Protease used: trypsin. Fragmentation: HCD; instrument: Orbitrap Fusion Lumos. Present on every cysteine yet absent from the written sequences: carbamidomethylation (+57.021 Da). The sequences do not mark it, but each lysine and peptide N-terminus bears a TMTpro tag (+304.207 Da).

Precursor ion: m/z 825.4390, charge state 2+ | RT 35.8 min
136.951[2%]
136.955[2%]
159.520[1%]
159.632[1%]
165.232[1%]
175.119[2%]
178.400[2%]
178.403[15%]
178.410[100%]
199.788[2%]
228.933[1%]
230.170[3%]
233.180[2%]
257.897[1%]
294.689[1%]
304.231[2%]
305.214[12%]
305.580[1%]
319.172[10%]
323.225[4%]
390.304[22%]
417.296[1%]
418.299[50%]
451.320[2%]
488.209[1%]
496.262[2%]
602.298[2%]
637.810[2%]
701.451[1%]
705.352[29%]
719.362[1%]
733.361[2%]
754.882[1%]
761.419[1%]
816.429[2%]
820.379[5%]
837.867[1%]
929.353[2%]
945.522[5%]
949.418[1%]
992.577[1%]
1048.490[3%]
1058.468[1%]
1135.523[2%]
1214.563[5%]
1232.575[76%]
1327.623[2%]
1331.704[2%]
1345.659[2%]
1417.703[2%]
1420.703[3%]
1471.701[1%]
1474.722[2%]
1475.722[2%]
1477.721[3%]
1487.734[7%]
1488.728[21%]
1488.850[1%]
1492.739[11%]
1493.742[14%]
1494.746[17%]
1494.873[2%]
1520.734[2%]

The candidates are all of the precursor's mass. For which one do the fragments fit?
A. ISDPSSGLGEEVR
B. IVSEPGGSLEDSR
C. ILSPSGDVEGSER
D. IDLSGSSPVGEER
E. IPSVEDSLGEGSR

E: IPSVEDSLGEGSR. Counting the matched b and y ions gives 3 for A, 4 for B, 3 for C, 3 for D and 12 for E.

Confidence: almost certain
Assignments: 175.119: y1, 319.172: y3, 705.352: y7, 820.379: y8, 949.418: y9, 1048.490: y10, 1135.523: y11, 1232.575: y12, 418.299: b1, 701.451: b4, 945.522: b6, 1331.704: b10, 488.209: y5-NH3, 1214.563: y12-H2O, 390.304: a1, 816.429: precursor-H2O++, 305.214: intact tag